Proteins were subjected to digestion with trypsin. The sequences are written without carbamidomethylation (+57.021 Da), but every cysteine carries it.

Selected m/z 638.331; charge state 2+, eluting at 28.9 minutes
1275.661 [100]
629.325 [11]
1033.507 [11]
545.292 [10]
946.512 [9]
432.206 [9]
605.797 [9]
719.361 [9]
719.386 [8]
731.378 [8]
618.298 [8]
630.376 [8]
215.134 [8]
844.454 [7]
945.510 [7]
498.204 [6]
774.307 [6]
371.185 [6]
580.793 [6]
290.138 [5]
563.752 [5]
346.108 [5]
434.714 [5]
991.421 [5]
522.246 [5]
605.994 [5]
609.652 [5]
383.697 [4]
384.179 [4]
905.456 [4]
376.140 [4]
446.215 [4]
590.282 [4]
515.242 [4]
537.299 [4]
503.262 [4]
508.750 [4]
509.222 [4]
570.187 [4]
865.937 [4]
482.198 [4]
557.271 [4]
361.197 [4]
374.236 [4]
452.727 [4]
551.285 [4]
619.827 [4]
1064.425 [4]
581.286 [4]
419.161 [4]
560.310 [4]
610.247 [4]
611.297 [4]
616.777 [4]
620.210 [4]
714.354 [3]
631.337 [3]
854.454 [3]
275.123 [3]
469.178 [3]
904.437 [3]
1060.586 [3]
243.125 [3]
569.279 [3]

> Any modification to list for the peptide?
No modifications to list.

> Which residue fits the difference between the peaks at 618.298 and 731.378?
Observed difference: 113.080. Matching residue: leucine or isoleucine (L/I). Residue mass: 113.084.

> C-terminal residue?
That is arginine (R).

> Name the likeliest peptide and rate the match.
SDKTILEQWR, 99%

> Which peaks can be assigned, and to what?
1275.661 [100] [p+]
629.325 [11] [p-H2O++]
1033.507 [11] [?]
545.292 [10] [b5+]
946.512 [9] [?]
432.206 [9] [b4+]
605.797 [9] [?]
719.361 [9] [?]
719.386 [8] [?]
731.378 [8] [y5+]
618.298 [8] [y4+]
630.376 [8] [?]
215.134 [8] [?]
844.454 [7] [y6+]
945.510 [7] [y7+]
498.204 [6] [?]
774.307 [6] [?]
371.185 [6] [?]
580.793 [6] [?]
290.138 [5] [?]
563.752 [5] [?]
346.108 [5] [?]
434.714 [5] [?]
991.421 [5] [?]
522.246 [5] [?]
605.994 [5] [?]
609.652 [5] [?]
383.697 [4] [?]
384.179 [4] [?]
905.456 [4] [?]
376.140 [4] [?]
446.215 [4] [?]
590.282 [4] [?]
515.242 [4] [?]
537.299 [4] [y8++]
503.262 [4] [?]
508.750 [4] [?]
509.222 [4] [?]
570.187 [4] [?]
865.937 [4] [?]
482.198 [4] [?]
557.271 [4] [?]
361.197 [4] [y2+]
374.236 [4] [?]
452.727 [4] [?]
551.285 [4] [b9++]
619.827 [4] [?]
1064.425 [4] [?]
581.286 [4] [?]
419.161 [4] [?]
560.310 [4] [?]
610.247 [4] [?]
611.297 [4] [?]
616.777 [4] [?]
620.210 [4] [?]
714.354 [3] [y5-NH3+]
631.337 [3] [?]
854.454 [3] [?]
275.123 [3] [?]
469.178 [3] [?]
904.437 [3] [?]
1060.586 [3] [?]
243.125 [3] [?]
569.279 [3] [?]